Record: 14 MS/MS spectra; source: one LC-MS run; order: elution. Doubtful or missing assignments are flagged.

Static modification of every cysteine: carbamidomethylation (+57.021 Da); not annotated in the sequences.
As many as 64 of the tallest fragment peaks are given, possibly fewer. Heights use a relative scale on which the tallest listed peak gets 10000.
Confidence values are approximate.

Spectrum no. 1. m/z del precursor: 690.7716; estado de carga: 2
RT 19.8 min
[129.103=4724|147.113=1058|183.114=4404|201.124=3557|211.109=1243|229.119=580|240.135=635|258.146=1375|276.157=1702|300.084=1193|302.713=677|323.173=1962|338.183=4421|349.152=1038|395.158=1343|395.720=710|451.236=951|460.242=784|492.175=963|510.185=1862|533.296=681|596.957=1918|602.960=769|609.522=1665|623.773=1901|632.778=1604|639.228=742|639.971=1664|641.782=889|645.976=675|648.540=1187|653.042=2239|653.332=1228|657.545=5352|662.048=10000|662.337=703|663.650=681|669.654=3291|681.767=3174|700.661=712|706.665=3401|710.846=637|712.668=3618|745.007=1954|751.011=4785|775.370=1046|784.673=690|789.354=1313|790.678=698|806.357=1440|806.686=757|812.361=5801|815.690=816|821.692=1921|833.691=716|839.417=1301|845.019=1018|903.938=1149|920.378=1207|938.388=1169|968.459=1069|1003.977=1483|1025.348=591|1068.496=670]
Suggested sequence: ESKS[Phospho]SDDVDYR 0.40; ES[Phospho]KSSDDVDYR 0.10; ESKSS[Phospho]DDVDYR 0.05; anything else 0.45
Fragment assignments, assuming the first:
y2 338.183
prec-H2O++ 681.767
y8-H3PO4 938.388
prec-H3PO4++ 641.782
b9-H2O 1025.348

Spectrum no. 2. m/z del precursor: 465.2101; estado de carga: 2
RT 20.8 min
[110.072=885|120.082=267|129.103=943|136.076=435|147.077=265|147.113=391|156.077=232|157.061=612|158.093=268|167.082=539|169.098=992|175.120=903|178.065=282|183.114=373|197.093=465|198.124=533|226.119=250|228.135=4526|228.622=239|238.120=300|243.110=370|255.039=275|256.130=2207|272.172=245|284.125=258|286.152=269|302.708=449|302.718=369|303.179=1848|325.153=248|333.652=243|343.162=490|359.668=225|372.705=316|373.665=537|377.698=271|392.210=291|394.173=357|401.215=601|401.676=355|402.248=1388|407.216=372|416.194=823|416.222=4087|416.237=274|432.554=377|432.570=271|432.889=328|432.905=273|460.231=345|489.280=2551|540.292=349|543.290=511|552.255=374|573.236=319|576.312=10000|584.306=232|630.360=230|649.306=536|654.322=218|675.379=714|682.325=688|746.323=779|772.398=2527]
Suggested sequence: SS[Phospho]VSSVGAR 0.85; S[Phospho]SVSSVGAR 0.15
Formula: C33H61N12O17P
Fragment assignments, assuming the first:
y6 576.312
internal VGA 228.135
prec-H3PO4++ 416.222
y5 489.280
b3-H3PO4 256.130
y3 303.179
y4 402.248
y1 175.120
y7 675.379
b2-H3PO4 157.061
b4-H3PO4 343.162
y8-H3PO4++ 372.705
b2 255.039
y3-NH3 286.152
y1-NH3 158.093

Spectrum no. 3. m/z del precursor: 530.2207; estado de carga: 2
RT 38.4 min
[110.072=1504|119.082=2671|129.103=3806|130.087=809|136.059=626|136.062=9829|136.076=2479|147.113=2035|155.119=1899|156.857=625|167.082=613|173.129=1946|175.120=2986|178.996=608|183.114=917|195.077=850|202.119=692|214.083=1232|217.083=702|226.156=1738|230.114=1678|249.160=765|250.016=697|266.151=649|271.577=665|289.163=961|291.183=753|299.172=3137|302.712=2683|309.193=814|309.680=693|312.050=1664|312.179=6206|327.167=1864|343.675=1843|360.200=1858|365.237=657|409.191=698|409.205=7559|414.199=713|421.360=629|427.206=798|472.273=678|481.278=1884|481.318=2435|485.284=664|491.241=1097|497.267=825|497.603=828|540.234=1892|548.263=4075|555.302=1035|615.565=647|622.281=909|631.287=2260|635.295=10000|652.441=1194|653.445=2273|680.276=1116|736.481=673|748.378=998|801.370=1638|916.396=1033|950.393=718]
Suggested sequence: SGS[Phospho]ISGMAGGR 0.90; S[Phospho]GSISGMAGGR 0.05
Formula: C37H67N14O18PS | Source protein: Caskin-1 (CASKIN1, Q8WXD9) | Protein positions: 388-398
Fragment assignments, assuming the first:
y7 635.295
y9-H3PO4++ 409.205
y6 548.263
y1 175.120
b4-H3PO4 327.167
y4 360.200
b3-H3PO4 214.083
y5 491.241
y8 748.378
y3 289.163
b5-H3PO4 414.199

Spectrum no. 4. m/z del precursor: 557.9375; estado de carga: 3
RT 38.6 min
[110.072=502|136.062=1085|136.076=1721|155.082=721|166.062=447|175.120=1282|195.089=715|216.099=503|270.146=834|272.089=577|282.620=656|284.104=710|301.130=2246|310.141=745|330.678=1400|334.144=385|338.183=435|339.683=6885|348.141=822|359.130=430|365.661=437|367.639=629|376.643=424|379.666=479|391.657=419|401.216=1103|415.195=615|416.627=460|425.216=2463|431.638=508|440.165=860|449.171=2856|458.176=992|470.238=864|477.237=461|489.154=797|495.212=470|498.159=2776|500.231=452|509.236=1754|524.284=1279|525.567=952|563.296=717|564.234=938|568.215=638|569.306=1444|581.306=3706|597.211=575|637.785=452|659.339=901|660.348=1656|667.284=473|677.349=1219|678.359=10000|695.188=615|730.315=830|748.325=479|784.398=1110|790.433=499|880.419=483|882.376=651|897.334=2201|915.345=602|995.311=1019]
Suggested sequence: KTSSVSSISQVS[Phospho]PER 0.90
Formula: C65H115N20O29P | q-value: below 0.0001 | Source protein: Phosphatidylinositol 4-kinase alpha (PI4KA, P42356) | Protein positions: 254-268
Fragment assignments:
y5-H3PO4 569.306
y1 175.120
b7 677.349
y7-H3PO4 784.398
y3 401.216
b7-H2O 659.339
y4-H3PO4 470.238
y7 882.376
y4 568.215
b8 790.433
y5 667.284
y5++ 334.144

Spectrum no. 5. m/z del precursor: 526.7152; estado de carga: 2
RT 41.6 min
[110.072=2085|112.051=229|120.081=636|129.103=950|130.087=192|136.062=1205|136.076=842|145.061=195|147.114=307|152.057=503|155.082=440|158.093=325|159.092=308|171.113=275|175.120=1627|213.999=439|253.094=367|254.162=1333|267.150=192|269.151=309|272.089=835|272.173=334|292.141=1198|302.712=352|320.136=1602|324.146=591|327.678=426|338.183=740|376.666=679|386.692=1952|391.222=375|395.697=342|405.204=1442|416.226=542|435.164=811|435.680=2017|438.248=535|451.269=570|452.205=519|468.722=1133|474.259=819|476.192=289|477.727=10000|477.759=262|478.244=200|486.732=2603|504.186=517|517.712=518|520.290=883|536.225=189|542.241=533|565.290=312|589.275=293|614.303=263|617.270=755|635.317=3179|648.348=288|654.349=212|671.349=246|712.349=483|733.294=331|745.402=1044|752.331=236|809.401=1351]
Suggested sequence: [Gln->pyro-Glu]-QAHDS[Phospho]LYR 0.99
Formula: C42H62N13O17P | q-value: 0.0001 | Source protein: Protein tweety homolog 3 (TTYH3, Q9C0H2) | Protein positions: 433-440
Fragment assignments:
prec-H3PO4++ 477.727
y5-H3PO4 635.317
immonium H 110.072
y6++ 435.680
y6-H3PO4++ 386.692
y1 175.120
b3 320.136
a3 292.141
y4-H3PO4 520.290
immonium Y 136.076
b4 435.164
b6-H3PO4 617.270
y2 338.183
y3 451.269
prec-H2O++ 517.712
b5-H3PO4 504.186
a2 155.082
internal HD 253.094
y5 733.294
y1-NH3 158.093

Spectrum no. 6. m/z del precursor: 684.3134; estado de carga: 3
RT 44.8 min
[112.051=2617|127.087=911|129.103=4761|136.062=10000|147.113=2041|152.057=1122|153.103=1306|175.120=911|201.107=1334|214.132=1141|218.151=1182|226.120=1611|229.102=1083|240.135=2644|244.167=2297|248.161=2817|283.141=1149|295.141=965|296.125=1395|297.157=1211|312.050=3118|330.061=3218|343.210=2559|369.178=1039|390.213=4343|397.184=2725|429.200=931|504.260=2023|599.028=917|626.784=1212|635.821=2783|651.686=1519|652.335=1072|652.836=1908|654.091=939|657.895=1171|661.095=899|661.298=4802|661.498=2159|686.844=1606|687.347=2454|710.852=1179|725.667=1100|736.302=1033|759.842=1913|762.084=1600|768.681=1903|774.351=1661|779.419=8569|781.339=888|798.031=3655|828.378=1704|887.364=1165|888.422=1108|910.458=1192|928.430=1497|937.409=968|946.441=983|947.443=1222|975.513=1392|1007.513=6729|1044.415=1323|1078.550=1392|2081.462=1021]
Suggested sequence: GPQNPSS[Phospho]PQAPMPTTHPAR 0.98
Formula: C83H132N27O30PS | Source protein: Fibroblast growth factor receptor substrate 3 (FRS3, O43559) | Protein positions: 432-450
Fragment assignments:
y7 779.419
y9 1007.513
y7++ 390.213
b4 397.184
y3 343.210
y13-H3PO4++ M+1 687.347
y9++ 504.260
y13-H3PO4++ 686.844
y10 1078.550
b10 1044.415
internal PQA 297.157
y8 910.458
b3 283.141
y12++ 652.335
b10-H3PO4 946.441
a2 127.087
y1 175.120

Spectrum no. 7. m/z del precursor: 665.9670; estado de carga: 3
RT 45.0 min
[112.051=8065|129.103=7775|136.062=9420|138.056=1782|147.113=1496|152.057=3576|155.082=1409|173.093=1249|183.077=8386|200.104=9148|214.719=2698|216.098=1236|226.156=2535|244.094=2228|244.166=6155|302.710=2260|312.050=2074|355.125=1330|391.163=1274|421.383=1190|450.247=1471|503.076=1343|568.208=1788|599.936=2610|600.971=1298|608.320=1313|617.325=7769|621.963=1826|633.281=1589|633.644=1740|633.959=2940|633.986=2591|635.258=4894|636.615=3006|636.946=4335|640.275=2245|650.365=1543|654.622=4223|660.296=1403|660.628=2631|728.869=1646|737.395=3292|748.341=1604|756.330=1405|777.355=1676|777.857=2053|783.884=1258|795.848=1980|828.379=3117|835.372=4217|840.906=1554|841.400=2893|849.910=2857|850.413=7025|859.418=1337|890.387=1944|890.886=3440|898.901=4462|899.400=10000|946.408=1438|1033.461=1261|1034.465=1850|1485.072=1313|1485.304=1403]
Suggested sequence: AQNEFKDEAQSLSHS[Phospho]PK 0.98
Formula: C81H127N24O33P | Source protein: PDZ domain-containing protein 8 (PDZD8, Q8NEN9) | Protein positions: 507-523
Fragment assignments:
b2 200.104
b2-NH3 183.077
y1-H2O 129.103
y2 244.166
y5 635.258
y15++ 898.901
y7 835.372
y15-NH3++ M+1 890.886
y7-H3PO4 737.395
y15-H3PO4++ 849.910
prec-NH3+++ M+1 660.628
y2-H2O 226.156
y13++ M+1 777.857
y15-NH3++ 890.387
y9 1034.465
y13++ 777.355
y6 748.341
y6-H3PO4 650.365
y1 147.113
y4-H3PO4 450.247
y8-NH3 946.408
prec-NH3+++ 660.296
internal NEF 391.163
b9 1033.461

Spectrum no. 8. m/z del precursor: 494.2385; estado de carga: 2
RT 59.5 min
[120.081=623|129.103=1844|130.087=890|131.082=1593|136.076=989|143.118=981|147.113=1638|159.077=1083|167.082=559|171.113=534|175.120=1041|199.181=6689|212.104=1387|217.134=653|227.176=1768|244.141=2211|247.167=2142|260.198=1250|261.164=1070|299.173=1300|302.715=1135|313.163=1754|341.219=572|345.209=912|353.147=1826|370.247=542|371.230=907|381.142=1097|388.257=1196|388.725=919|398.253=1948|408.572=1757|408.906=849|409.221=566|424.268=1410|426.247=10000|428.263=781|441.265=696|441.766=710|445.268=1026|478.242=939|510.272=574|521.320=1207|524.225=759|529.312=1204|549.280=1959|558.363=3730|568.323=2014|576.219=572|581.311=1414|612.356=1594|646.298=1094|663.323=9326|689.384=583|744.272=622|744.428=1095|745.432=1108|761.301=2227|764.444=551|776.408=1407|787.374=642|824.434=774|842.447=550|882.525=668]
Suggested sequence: LLNAS[Phospho]AYR 0.99
Formula: C40H67N12O15P | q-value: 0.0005 | Source protein: ARF GTPase-activating protein GIT1 (GIT1, Q9Y2X7) | Protein positions: 704-711
Fragment assignments:
y6-H3PO4 663.323
a2 199.181
y6 761.301
y5-H3PO4 549.280
b2 227.176
y7-H3PO4 776.408
internal LNA 299.173
y1 175.120
immonium Y 136.076
y4-H3PO4 478.242
y6-NH3 744.272
b3 341.219
y4 576.219
y3 409.221

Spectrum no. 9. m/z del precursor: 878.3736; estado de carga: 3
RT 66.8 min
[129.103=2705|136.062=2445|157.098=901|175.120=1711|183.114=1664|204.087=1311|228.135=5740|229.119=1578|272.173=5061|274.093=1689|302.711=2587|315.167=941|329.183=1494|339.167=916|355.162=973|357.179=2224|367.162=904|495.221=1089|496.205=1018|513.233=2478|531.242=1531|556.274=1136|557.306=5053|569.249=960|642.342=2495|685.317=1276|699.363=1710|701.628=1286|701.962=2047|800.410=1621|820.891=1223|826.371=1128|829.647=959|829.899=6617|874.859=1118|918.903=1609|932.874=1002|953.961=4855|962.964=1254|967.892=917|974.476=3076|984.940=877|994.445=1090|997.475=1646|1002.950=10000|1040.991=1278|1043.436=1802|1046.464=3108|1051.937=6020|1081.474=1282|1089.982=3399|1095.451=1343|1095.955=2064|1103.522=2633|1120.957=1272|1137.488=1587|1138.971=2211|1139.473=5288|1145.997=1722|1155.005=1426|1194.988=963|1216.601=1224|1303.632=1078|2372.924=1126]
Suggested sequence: AGVESSPAADTTELS[Phospho]PCRS[Phospho]PSTPR 0.80; anything else 0.20
Fragment assignments:
y18-H3PO4++ 1002.950
y18++ 1051.937
b3 228.135
y20++ M+1 1139.473
y2 272.173
y5 557.306
y20-H3PO4++ 1089.982
y19-H3PO4++ 1046.464
internal GV-CO 129.103
b6-H2O 513.233
b4 357.179
y20++ 1138.971
y19++ M+1 1095.955
y1 175.120
y16-H3PO4++ 918.903
y9 1137.488
internal VE 229.119
b6 531.242
a4 329.183
y19++ 1095.451
y14++ 874.859
internal PAAD 355.162
y21-NH3++ 1194.988
y9++ 569.249
y16++ 967.892
b4-H2O 339.167
internal GV 157.098

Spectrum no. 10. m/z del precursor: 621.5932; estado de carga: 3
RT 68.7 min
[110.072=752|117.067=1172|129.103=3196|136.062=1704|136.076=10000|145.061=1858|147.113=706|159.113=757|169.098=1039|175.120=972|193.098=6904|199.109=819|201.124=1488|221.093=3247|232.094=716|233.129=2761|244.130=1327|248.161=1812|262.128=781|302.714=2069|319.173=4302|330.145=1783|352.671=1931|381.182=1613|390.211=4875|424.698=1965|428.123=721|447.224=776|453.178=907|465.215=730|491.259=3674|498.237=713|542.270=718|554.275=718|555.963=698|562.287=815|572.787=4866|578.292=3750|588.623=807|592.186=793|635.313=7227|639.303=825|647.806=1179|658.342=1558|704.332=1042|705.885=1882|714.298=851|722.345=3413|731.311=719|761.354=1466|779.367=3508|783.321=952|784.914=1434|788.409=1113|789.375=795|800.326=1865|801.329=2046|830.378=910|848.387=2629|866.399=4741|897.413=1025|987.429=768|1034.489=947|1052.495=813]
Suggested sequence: GYYS[Phospho]PYSVSGSGSTAGSR 0.50; GYYSPYS[Phospho]VSGSGSTAGSR 0.40; GYYSPYSVS[Phospho]GSGSTAGSR 0.10
Source protein: Plectin (PLEC, Q15149) | Protein positions: 4610-4627
Fragment assignments, assuming the first:
immonium Y 136.076
y7 635.313
a2 193.098
y4 390.211
y10 866.399
y3 319.173
y6 578.292
y5 491.259
y9 779.367
y8 722.345
b2 221.093
y10-H2O 848.387
y10-H2O++ 424.698
y8-H2O++ 352.671
b7-H3PO4 800.326
internal SG 145.061
y9-H2O++ 381.182
y9-H2O 761.354
internal VSG 244.130
y14-H2O++ 647.806
internal SG-CO 117.067
y8-H2O 704.332
y1 175.120
y12-H2O 1034.489
b4-H3PO4 453.178
y12 1052.495
internal PYSV 447.224
internal YS[Phospho]P 428.123
y15-H2O++ 731.311
internal SGS 232.094

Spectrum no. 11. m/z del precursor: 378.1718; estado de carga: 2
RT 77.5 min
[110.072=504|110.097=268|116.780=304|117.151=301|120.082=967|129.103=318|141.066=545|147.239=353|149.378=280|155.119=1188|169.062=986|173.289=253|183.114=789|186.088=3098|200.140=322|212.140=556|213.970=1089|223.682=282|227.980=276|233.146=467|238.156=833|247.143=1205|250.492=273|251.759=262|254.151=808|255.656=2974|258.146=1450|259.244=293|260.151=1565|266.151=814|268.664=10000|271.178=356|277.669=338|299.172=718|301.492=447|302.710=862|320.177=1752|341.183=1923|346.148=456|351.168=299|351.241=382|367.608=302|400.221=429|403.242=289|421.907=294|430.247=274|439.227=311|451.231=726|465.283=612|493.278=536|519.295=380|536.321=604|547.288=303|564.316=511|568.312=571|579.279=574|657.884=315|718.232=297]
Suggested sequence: ANITS[Phospho]LG 0.90
Formula: C28H51N8O14P | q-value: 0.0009 | Source protein: Dihydropyrimidinase-related protein 2 (DPYSL2, Q16555) | Protein positions: 566-572
Fragment assignments:
b2 186.088
y3-H3PO4 258.146
b2-NH3 169.062
b3 299.172
b4 400.221
a3 271.178

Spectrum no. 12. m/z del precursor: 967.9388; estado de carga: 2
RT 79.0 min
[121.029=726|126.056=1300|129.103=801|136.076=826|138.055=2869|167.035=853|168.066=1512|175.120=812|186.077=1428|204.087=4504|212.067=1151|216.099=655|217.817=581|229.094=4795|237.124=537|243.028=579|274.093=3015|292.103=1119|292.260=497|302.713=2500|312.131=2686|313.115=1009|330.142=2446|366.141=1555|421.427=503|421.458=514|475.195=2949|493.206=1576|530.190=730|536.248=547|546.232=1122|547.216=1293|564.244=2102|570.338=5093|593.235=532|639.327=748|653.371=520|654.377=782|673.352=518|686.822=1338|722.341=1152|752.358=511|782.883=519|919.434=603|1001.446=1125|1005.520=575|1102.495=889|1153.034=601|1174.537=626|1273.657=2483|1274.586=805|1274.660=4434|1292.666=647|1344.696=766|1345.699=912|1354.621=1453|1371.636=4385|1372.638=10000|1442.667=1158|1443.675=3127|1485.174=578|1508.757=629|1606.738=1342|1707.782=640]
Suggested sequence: NNTYAPTATSYT[Phospho]PNLAR 0.90; NNTYAPTATS[Phospho]YTPNLAR 0.05
Formula: C80H124N23O31P | Source protein: Gamma-aminobutyric acid receptor subunit alpha-1 (GABRA1, P14867) | Protein positions: 365-381
Fragment assignments, assuming the first:
y5 570.338
b2 229.094
y12 1371.636
b4-H2O 475.195
b3-H2O 312.131
y12-H3PO4 1273.657
b3 330.142
b5 564.244
b4 493.206
b5-NH3 547.216
y13 1442.667
b2-NH3 212.067
y8 1001.446
b5-H2O 546.232
b3-NH3 313.115
y13-H3PO4 M+1 1345.699
y9 1102.495
immonium Y 136.076
y1 175.120
y11 1274.586
y13-H3PO4 1344.696
internal NT 216.099
a5 536.248
y6-H3PO4 653.371

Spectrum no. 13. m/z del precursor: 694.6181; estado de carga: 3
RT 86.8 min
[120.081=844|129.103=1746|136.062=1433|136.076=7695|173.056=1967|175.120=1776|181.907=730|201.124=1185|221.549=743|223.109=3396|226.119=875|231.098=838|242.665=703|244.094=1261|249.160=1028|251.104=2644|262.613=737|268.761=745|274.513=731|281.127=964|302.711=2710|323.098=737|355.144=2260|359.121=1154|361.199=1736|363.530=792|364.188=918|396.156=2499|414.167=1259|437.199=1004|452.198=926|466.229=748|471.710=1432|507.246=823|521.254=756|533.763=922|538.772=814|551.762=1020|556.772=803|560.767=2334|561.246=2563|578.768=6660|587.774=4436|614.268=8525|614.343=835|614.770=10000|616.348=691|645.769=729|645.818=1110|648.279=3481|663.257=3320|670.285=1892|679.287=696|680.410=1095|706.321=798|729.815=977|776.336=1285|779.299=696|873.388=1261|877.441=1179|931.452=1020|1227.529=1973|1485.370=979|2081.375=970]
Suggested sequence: YSYLTEPGMS[Phospho]PQSPCER 0.99
Formula: C85H129N22O33PS2 | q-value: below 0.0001
Fragment assignments:
y11-H3PO4++ M+1 614.770
y11-H3PO4++ 614.268
immonium Y 136.076
y5 648.279
a2 223.109
y11++ 663.257
b2 251.104
y4 561.246
b3-H2O 396.156
y11-H3PO4 1227.529
y1 175.120
y8-H3PO4++ 471.710
y6 776.336
y7 873.388
b3 414.167
y7++ 437.199
y4++ 281.127
internal SYL 364.188
internal YLTE 507.246

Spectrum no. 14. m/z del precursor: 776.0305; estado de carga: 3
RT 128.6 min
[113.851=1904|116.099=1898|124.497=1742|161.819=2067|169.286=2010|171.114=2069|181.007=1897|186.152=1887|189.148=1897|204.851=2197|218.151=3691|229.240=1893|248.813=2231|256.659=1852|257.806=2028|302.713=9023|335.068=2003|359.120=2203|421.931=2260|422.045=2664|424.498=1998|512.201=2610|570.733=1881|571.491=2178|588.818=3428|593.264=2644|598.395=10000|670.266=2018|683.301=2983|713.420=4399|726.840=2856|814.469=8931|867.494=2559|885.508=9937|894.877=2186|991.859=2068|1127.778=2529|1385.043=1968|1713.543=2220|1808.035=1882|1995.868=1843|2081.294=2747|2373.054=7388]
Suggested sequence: DSSSLAGT[Phospho]PSDETLATDPLGLAK 0.30; DSSS[Phospho]LAGTPSDETLATDPLGLAK 0.20; DSS[Phospho]SLAGTPSDETLATDPLGLAK 0.10; DSSSLAGTPS[Phospho]DETLATDPLGLAK 0.10; anything else 0.30
Fragment assignments, assuming the first:
y6 598.395
y9 885.508
y8 814.469
y7 713.420
y2 218.151
y9-H2O 867.494
b4-H2O 359.120

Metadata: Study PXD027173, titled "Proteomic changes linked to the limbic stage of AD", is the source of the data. The specimen is from Homo sapiens. Recorded for this sample: material: brain tissue, perirhinal cortex; clinical group: Alzheimer's disease (Braak stage III-IV); extract: Fe(III)-IMAC phosphopeptide enrichment. Peptides were generated by digestion with trypsin. MS2 spectra: HCD, acquired on Q Exactive HF.